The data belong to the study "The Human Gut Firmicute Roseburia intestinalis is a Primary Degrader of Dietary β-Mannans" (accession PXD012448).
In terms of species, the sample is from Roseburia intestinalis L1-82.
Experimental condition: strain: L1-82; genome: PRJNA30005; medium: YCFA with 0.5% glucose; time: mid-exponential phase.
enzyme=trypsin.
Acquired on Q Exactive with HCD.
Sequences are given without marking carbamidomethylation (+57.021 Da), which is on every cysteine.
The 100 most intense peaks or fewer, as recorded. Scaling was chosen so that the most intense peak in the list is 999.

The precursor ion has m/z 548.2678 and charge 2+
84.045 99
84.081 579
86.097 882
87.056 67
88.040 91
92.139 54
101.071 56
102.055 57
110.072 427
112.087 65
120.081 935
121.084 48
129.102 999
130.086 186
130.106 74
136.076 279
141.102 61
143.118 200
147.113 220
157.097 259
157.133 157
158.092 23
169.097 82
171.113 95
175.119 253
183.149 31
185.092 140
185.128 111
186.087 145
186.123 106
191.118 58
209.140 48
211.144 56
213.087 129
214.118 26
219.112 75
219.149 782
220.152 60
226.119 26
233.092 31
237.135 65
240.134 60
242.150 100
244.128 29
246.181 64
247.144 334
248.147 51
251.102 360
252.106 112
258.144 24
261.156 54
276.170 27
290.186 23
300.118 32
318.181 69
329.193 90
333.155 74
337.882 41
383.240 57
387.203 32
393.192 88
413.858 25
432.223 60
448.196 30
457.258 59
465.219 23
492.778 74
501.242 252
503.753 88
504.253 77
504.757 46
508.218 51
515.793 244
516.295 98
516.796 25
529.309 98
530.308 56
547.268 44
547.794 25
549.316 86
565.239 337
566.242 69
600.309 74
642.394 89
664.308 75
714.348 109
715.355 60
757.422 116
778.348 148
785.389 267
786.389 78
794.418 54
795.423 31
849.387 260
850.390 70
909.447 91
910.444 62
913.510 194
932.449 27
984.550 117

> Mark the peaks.
m/z 175.119: y1
m/z 393.192: y3
m/z 508.218: y4
m/z 565.239: y5
m/z 664.308: y6
m/z 778.348: y7
m/z 849.387: y8
m/z 247.144: b2
m/z 318.181: b3
m/z 432.223: b4
m/z 158.092: y1-17
m/z 329.193: y3-64
m/z 501.242: y5-64
m/z 600.309: y6-64
m/z 714.348: y7-64
m/z 785.389: y8-64
m/z 219.149: a2
m/z 290.186: a3
m/z 333.155: int(FAN)
m/z 87.056: imm(N)
m/z 88.040: imm(D)
m/z 112.087: imm(R-17)
m/z 120.081: imm(F)
m/z 121.084: imm(F) iso1
m/z 220.152: a2 iso1
m/z 248.147: b2 iso1
m/z 566.242: y5 iso1
m/z 715.355: y7-64 iso1
m/z 786.389: y8-64 iso1
m/z 850.390: y8 iso1

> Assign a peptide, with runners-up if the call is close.
#1 VFANVGDAM(ox)R (confidence 0.99)

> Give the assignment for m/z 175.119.
m/z 175.119 represents y1, namely the last residue (R), charge 1+.

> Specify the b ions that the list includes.
b2, b3 and b4.

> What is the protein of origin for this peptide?
3-methyl-2-oxobutanoate hydroxymethyltransferase (panB, C7GCJ1), residues 235 to 244.